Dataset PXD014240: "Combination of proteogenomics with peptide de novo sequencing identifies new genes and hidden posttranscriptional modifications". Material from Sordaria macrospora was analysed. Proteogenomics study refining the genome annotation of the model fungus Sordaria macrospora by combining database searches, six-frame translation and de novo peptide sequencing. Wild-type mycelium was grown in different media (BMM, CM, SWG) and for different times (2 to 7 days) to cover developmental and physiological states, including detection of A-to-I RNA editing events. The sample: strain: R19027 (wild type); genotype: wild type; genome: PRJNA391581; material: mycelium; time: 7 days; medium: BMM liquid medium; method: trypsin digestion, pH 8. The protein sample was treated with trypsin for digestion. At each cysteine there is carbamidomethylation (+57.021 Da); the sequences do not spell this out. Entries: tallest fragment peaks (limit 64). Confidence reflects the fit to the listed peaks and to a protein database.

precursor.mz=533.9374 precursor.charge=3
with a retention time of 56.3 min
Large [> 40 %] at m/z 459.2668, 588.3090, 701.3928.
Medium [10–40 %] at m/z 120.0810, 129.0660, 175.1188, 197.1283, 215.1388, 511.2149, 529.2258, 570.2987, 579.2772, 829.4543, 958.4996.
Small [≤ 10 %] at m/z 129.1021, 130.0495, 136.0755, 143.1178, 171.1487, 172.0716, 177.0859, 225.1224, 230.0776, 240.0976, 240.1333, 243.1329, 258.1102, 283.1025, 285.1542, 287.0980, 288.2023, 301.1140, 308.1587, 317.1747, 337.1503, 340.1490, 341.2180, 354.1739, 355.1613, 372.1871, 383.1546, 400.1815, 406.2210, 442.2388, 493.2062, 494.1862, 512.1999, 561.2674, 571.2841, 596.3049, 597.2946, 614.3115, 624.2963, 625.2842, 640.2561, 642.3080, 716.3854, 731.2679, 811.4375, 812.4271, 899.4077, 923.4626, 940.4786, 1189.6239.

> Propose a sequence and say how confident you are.
EIDNGIEQIEGNLR
Confidence: almost certain

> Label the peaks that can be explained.
172.0716 → int NG
175.1188 → y1
215.1388 → a2
225.1224 → b2-H2O
230.0776 → int DN
240.0976 → int EQ-H2O
243.1329 → b2
258.1102 → int EQ
283.1025 → int EGN-H2O
285.1542 → int NGI
287.0980 → int DNG
288.2023 → y2
301.1140 → int EGN
340.1490 → b3-H2O
400.1815 → int IDNG
406.2210 → y7-H2O^2
442.2388 → y4-NH3
459.2668 → y4
511.2149 → b5-H2O
512.1999 → b5-NH3
529.2258 → b5
570.2987 → y5-H2O
571.2841 → y5-NH3
588.3090 → y5
614.3115 → a6
624.2963 → b6-H2O
625.2842 → b6-NH3
642.3080 → b6
701.3928 → y6
811.4375 → y7-H2O
812.4271 → y7-NH3
829.4543 → y7
899.4077 → b8
940.4786 → y8-H2O
958.4996 → y8

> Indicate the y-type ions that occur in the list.
y1, y2, y4, y5, y6, y7 and y8.

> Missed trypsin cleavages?
No missed cleavages.

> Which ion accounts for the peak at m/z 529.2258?
m/z 529.2258 corresponds to b5, i.e. the first 5 residues (EIDNG), charge 1+.

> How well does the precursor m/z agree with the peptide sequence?
By calculation the m/z is 533.9373, which means an error of +0.2 ppm.